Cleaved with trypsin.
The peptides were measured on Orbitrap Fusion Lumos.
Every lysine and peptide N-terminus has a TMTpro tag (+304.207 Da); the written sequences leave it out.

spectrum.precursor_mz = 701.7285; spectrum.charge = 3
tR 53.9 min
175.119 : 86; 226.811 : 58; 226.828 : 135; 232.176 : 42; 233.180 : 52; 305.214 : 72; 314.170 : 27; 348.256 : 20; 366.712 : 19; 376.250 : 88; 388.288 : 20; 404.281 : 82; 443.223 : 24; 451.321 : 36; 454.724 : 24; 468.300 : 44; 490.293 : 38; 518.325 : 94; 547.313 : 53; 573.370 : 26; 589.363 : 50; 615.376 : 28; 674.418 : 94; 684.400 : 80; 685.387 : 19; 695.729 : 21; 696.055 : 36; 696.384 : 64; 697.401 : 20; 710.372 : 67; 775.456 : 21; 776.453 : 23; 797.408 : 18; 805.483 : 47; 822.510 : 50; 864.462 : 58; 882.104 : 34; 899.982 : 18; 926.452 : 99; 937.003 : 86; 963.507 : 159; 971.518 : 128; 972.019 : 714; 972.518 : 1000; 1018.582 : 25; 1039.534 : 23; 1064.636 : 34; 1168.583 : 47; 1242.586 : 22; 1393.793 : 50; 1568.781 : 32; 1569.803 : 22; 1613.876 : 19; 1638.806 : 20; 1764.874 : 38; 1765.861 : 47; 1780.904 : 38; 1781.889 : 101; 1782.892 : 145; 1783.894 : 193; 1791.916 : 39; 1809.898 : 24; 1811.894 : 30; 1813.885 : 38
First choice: ANGYSELEISQKR
Probability correct: 99%
Also possible: n/a
Mods: only the fixed ones | Formula: C79[13C]14H153N21[15N]4O29 | Calculated mass: 2102.1617 Da | Precursor mass error: +0.9 ppm | Bond coverage: 10 of 12 | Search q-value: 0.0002 | Order not fixed by the main ion series: S10-K12
Peak identities:
175.119 : 86 = y1+; 226.811 : 58 = ?; 226.828 : 135 = ?; 232.176 : 42 = ?; 233.180 : 52 = ?; 305.214 : 72 = intact tag; 314.170 : 27 = ?; 348.256 : 20 = a1+; 366.712 : 19 = ?; 376.250 : 88 = b1+; 388.288 : 20 = ?; 404.281 : 82 = ?; 443.223 : 24 = ?; 451.321 : 36 = ?; 454.724 : 24 = ?; 468.300 : 44 = y5++; 490.293 : 38 = b2+; 518.325 : 94 = ?; 547.313 : 53 = b3+; 573.370 : 26 = ?; 589.363 : 50 = y7++; 615.376 : 28 = ?; 674.418 : 94 = ?; 684.400 : 80 = ?; 685.387 : 19 = ?; 695.729 : 21 = ?; 696.055 : 36 = parent-NH3+++; 696.384 : 64 = parent-NH3+++ M+1; 697.401 : 20 = y9++; 710.372 : 67 = b4+; 775.456 : 21 = ?; 776.453 : 23 = ?; 797.408 : 18 = b5+; 805.483 : 47 = y4-NH3+; 822.510 : 50 = y4+; 864.462 : 58 = y12++; 882.104 : 34 = ?; 899.982 : 18 = ?; 926.452 : 99 = b6+; 937.003 : 86 = ?; 963.507 : 159 = ?; 971.518 : 128 = ?; 972.019 : 714 = ?; 972.518 : 1000 = ?; 1018.582 : 25 = ?; 1039.534 : 23 = b7+; 1064.636 : 34 = y6+; 1168.583 : 47 = b8+; 1242.586 : 22 = ?; 1393.793 : 50 = y9+; 1568.781 : 32 = ?; 1569.803 : 22 = ?; 1613.876 : 19 = y11+; 1638.806 : 20 = ?; 1764.874 : 38 = ?; 1765.861 : 47 = ?; 1780.904 : 38 = ?; 1781.889 : 101 = ?; 1782.892 : 145 = ?; 1783.894 : 193 = ?; 1791.916 : 39 = ?; 1809.898 : 24 = ?; 1811.894 : 30 = ?; 1813.885 : 38 = ?